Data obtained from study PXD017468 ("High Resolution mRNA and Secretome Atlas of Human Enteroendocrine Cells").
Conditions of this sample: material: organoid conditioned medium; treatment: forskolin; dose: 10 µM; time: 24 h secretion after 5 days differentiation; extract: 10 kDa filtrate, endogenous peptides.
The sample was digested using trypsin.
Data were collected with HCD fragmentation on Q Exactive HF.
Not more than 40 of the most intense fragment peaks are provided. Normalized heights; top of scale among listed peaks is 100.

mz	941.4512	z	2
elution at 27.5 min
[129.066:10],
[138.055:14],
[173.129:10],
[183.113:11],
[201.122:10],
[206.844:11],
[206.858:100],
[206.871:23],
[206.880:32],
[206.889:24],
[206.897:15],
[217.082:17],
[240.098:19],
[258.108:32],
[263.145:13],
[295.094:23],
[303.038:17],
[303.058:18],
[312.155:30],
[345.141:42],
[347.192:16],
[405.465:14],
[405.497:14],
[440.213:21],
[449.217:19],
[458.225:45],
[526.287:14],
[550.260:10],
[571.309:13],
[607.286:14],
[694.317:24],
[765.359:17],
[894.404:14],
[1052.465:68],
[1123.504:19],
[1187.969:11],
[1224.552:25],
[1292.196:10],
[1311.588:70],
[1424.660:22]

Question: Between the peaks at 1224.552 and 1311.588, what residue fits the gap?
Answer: Measured gap 87.036 versus residue mass 87.032: a match to serine (S).

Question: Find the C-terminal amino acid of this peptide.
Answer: K, that is, lysine.

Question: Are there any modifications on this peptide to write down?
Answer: None to report.

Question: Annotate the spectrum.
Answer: 449.217 [y(4)], 550.260 [y(5)], 607.286 [y(6)], 694.317 [y(7)], 765.359 [y(8)], 894.404 [y(9)], 1052.465 [y(11)], 1123.504 [y(12)], 1224.552 [y(13)], 1311.588 [y(14)], 1424.660 [y(15)], 201.122 [b(2)], 458.225 [b(4)], 571.309 [b(5)], 183.113 [b(2)-H2O], 312.155 [b(3)-H2O], 440.213 [b(4)-H2O], 173.129 [a(2)], 129.066 [internal-AG], 217.082 [internal-SE], 240.098 [internal-EQ-H2O], 258.108 [internal-EQ], 345.141 [internal-SEQ]

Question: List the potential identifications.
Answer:
  LSEQISTAGTEASGTGNMK: 99%